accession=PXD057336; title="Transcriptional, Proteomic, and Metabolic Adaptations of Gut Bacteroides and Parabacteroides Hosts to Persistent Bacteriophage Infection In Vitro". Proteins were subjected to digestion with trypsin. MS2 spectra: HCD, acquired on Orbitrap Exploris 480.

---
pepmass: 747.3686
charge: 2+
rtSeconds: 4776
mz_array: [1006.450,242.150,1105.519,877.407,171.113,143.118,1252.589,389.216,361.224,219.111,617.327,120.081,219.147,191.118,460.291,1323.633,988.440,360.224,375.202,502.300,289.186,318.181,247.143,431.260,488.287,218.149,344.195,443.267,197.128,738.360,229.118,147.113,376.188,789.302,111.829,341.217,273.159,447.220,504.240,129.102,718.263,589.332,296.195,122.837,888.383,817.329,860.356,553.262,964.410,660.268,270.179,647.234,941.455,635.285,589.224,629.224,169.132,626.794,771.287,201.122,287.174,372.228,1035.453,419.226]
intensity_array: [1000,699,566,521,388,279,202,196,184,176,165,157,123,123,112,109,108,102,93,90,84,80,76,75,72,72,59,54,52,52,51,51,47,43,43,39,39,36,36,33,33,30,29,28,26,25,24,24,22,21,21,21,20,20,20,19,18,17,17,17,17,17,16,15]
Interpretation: GIAFVEMEDAAAAAK 0.99
Modified residues: none; Molecular formula: C65H104N16O22S; Theoretical neutral mass: 1492.7232 Da; Precursor mass error: -0.4 ppm; Explained intensity: 87%; Bonds covered: 12 of 14; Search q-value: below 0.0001; Observed mass: 1492.723 Da; Stretches of unproven order: G1-I2, M7-E8
Peak identities: 120.081 is imm(F); 129.102 is y1-H2O; 143.118 is a2; 147.113 is y1; 171.113 is b2; 191.118 is int(AF-CO); 201.122 is y2-NH3; 218.149 is y2; 219.111 is int(AF); 219.147 is int(FV-CO); 229.118 is int(VE); 242.150 is b3; 247.143 is int(FV); 289.186 is y3; 318.181 is int(AFV); 360.224 is y4; 361.224 is a4; 376.188 is int(FVE); 389.216 is b4; 431.260 is y5; 447.220 is int(AFVE); 460.291 is a5; 488.287 is b5; 502.300 is y6; 553.262 is y11++; 589.332 is a6; 617.327 is b6; 626.794 is y12++; 738.360 is precursor-H2O++; 877.407 is b8; 988.440 is y10-H2O; 1006.450 is y10; 1105.519 is y11; 1252.589 is y12; 1323.633 is y13